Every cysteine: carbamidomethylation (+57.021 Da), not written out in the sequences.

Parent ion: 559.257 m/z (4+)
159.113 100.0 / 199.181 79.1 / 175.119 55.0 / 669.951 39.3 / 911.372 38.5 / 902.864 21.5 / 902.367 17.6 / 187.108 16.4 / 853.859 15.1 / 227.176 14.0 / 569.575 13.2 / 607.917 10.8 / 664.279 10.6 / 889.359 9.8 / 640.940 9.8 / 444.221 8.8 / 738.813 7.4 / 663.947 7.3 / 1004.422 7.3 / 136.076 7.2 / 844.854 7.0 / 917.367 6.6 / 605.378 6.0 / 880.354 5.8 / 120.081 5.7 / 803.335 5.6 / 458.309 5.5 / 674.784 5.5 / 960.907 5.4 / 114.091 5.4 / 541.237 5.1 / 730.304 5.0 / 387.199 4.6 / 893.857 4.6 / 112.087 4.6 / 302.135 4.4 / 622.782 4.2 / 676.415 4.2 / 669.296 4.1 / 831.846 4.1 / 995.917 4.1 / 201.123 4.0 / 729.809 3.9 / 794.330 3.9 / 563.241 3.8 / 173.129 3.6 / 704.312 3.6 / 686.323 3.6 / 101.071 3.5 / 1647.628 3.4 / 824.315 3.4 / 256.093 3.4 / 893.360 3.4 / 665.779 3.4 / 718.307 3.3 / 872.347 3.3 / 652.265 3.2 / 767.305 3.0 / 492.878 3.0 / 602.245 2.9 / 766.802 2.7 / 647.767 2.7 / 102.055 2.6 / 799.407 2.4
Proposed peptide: unknown
Measured neutral mass: 2232.999 Da

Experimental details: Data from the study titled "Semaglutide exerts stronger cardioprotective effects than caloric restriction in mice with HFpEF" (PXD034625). The sample originates from Mus musculus. Sample details: material: blood plasma. The sample was digested using trypsin. The experiment used HCD for fragmentation.